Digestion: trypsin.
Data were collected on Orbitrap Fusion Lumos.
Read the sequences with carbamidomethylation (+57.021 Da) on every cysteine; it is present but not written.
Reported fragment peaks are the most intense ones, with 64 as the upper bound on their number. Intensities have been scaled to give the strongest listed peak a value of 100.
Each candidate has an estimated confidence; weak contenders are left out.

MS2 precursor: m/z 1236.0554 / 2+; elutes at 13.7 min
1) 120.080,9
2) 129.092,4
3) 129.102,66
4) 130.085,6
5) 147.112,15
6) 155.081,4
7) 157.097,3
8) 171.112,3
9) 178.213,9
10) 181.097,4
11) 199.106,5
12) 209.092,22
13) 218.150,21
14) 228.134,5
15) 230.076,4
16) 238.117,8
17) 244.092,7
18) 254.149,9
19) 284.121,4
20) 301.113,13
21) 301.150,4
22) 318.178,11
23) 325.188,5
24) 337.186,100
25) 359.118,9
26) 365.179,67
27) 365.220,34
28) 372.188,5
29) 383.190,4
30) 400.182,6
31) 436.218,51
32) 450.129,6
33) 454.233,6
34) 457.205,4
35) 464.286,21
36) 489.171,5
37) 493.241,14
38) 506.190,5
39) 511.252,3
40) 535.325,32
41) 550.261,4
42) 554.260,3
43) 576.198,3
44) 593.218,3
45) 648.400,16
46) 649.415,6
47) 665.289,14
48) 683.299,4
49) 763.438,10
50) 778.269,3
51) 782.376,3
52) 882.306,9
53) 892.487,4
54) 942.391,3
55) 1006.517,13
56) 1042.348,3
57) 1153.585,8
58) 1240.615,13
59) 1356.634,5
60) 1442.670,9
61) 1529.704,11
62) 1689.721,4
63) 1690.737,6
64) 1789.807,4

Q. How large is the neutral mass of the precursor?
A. Taking the proton mass 1.00728 off the m/z and then multiplying by 2 gives 2470.096 Da.

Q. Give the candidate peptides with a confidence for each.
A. EPGVAGGDVCSSDSFNEDIAVFAK (confidence 0.99)

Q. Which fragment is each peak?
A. 120.080 imm F, 129.102 y1-H2O, 130.085 y1-NH3, 147.112 y1, 155.081 int(PG), 157.097 int(GV), 171.112 int(VA), 199.106 a2, 209.092 b2-H2O, 218.150 y2, 228.134 int(GVA), 230.076 int(GGD), 244.092 int(NE), 254.149 int(PGV), 284.121 b3, 301.113 int(AGGD), 318.178 int(AVF), 325.188 int(PGVA), 359.118 int(NED), 365.179 b4-H2O, 365.220 y3, 383.190 b4, 436.218 b5-H2O, 450.129 int(CSSD), 454.233 b5, 464.286 y4, 493.241 b6-H2O, 506.190 int(FNED), 511.252 b6, 535.325 y5, 550.261 b7-H2O, 648.400 y6, 665.289 b8-H2O, 683.299 b8, 763.438 y7, 782.376 b9, 892.487 y8, 942.391 b10, 1006.517 y9, 1153.585 y10, 1240.615 y11, 1442.670 y13, 1529.704 y14, 1689.721 y15, 1690.737 y15 iso1

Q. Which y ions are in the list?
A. y1, y2, y3, y4, y5, y6, y7, y8, y9, y10, y11, y13, y14 and y15.

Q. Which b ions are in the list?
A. b3, b4, b5, b6, b8, b9 and b10.

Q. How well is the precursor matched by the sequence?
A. The deviation from the calculated m/z of 1236.0552 is +0.2 ppm.

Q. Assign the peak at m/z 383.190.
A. Peak at m/z 383.190, assigned b4: the first 4 residues (EPGV), charge 1+.